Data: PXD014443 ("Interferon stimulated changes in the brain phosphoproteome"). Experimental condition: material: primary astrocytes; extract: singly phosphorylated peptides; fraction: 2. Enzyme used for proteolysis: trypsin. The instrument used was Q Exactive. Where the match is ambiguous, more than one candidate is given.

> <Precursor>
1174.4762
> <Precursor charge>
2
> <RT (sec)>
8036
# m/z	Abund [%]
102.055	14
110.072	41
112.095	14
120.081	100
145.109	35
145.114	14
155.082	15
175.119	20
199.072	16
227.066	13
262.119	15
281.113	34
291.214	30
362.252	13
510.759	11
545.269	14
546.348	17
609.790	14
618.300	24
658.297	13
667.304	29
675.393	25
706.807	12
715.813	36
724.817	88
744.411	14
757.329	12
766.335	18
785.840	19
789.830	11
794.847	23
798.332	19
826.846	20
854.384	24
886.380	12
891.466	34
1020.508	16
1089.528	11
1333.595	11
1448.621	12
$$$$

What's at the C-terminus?
Aspartate, symbol D.

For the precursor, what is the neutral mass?
Neutral mass = 2 × (m/z − 1.00728) = 2346.938 Da.

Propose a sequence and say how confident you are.
(itraq4)-K(itraq4)EESEES(ph)EDDM(ox)GFGLFD
Probability correct: 99%

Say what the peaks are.
281.113  y(2)
546.348  b(2)
675.393  b(3)
891.466  b(5)
1020.508  b(6)
744.411  b(4)-H2O
1089.528  b(7)-H3PO4
609.790  b(8)-H3PO4++
1333.595  b(9)-H3PO4
667.304  b(9)-H3PO4++
1448.621  b(10)-H3PO4
724.817  b(10)-H3PO4++
798.332  b(11)-H3PO4++
826.846  b(12)-H3PO4++
262.119  internal GFG
102.055  Imm-E
120.081  Imm-F
145.109  cleaved tag

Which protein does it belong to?
Large ribosomal subunit protein P1 (Rplp1, P47955), residues 98 to 114.

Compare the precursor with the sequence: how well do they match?
The theoretical m/z is 1174.4738, which gives an error of +2.0 ppm.

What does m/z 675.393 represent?
m/z 675.393 is due to b(3), that is, the first 3 residues (KEE), charge 1+.